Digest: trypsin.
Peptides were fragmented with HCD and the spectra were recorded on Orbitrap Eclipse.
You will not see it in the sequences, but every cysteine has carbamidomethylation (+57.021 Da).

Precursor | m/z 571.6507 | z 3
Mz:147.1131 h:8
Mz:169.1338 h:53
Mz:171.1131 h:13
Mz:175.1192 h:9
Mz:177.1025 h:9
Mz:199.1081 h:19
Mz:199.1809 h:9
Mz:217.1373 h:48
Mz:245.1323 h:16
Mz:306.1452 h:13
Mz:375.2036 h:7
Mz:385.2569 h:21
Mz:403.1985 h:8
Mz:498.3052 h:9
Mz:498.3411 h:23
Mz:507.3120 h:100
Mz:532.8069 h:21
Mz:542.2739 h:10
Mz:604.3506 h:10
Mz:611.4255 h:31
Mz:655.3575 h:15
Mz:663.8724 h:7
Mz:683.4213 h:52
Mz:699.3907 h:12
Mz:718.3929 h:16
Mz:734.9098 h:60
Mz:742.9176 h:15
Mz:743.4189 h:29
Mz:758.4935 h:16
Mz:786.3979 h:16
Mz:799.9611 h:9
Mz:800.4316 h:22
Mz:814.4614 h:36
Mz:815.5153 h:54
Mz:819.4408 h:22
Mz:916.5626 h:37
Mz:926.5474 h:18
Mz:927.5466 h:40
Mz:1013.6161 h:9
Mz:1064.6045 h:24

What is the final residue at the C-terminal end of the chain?
Arginine (R).

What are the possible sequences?
#1 LMAAYVHLMPALVQR - 99%

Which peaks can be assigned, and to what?
y1+ 175.1192, a2+ 217.1373, b2+ 245.1323, int AAY 306.1452, y4-NH3+ 498.3052, y9++ 532.8069, y11-NH3++ 655.3575, y11++ 663.8724, y6+ 683.4213, y12++ 699.3907, y13++ 734.9098, b7+ 786.3979, y14++ 800.4316, y7+ 814.4614, y8+ 927.5466, y9+ 1064.6045
Probable co-eluting peptide: GAPTGFILPIR (2+, m/z 571.34): y3+ 385.2569, y4+ 498.3411, y5+ 611.4255, y6+ 758.4935, y7+ 815.5153, y8+ 916.5626, y9+ 1013.6161